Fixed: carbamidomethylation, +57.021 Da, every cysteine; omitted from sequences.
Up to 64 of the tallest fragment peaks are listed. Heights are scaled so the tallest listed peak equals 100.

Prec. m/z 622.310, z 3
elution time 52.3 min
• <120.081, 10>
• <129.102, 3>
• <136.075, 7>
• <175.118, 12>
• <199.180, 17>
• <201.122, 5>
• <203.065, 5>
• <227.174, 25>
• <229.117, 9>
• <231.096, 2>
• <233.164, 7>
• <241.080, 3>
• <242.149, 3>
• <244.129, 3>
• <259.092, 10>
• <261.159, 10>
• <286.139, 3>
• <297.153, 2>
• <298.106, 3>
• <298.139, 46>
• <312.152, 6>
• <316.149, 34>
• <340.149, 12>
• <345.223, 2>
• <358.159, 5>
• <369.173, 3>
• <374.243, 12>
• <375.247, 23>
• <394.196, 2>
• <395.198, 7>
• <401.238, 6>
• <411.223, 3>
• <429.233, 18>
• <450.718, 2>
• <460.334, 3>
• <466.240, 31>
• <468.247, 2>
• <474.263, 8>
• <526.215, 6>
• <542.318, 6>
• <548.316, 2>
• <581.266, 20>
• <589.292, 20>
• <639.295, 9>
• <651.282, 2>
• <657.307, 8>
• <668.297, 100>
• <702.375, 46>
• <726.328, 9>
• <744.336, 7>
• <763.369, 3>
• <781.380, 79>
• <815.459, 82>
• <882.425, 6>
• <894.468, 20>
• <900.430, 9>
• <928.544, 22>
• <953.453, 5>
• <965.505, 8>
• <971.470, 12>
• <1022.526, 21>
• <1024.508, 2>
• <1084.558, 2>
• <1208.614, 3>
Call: EEVEGISVGAILSDYQR
Certainty: 0.90
Theoretical neutral mass: 1863.9214 Da | Share of listed intensity explained: 66% | Bond coverage: 12 of 16 | From protein: Diphthine--ammonia ligase (DPH6, Q7L8W6) | Species: Homo sapiens | Neutral mass: 1863.908 Da
Interpreted peaks:
136.08  Y immonium
175.12  y1
199.18  internal IL-CO
201.12  internal IS
203.07  internal SD
227.17  internal IL
229.12  internal EV
231.10  a2
241.08  b2-H2O
242.15  internal GAI
244.13  internal SVG
259.09  b2
286.14  internal VEG
298.14  internal LSD-H2O
316.15  internal LSD
340.15  b3-H2O
358.16  b3
429.23  internal ILSD
466.24  y3
526.22  b5-H2O
581.27  y4
639.30  b6-H2O
657.31  b6
668.30  y5
726.33  b7-H2O
744.34  b7
763.37  y6-H2O
781.38  y6
882.43  b9-H2O
894.47  y7
900.43  b9
953.45  b10-H2O
965.51  y8
971.47  b10
1022.53  y9
1084.56  b11
1208.61  y11

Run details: Sample: Homo sapiens. Protease for the digest: trypsin. Fragmented using HCD.